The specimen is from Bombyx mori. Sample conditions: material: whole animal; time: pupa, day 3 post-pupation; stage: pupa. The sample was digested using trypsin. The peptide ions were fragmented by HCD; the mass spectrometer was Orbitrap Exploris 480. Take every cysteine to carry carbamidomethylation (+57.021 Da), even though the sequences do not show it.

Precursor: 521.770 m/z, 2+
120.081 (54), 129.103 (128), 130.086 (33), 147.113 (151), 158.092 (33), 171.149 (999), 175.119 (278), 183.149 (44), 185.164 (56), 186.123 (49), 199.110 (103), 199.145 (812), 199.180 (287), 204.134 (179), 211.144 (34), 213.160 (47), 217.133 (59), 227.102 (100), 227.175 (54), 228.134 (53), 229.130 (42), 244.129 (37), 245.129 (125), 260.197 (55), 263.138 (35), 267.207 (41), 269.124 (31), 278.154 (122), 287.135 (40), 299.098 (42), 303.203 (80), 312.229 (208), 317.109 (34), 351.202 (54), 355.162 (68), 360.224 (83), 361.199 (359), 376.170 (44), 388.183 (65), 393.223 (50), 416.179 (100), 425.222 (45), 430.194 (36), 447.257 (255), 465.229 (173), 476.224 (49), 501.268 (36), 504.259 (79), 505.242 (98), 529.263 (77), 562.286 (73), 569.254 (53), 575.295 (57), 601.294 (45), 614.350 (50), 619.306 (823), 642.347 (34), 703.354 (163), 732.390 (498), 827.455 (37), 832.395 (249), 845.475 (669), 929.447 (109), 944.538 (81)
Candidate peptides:
- LPEQVDWR (firm)
Formula: C47H71N13O14 | Calculated monoisotopic mass: 1041.5243 Da | Intensity explained: 17% | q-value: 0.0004 | Precursor neutral mass: 1041.525 Da | Order taken from the database: none
Fragment annotation: 361.199: y2; 175.119: y1; 832.395: y6; 465.229: y7 2+; 703.354: y5; 929.447: y7; 575.295: y4; 476.224: y3; 183.149: a2; 211.144: b2; 158.092: y1-NH3
Looks chimeric with: VVLIGDSGVGK, 2+, precursor 522.31. Ions: 147.113: y1; 199.145: b2; 204.134: y2; 303.203: y3; 312.229: b3; 360.224: y4; 447.257: y5; 562.286: y6; 619.306: y7; 732.390: y8; 845.475: y9; 944.538: y10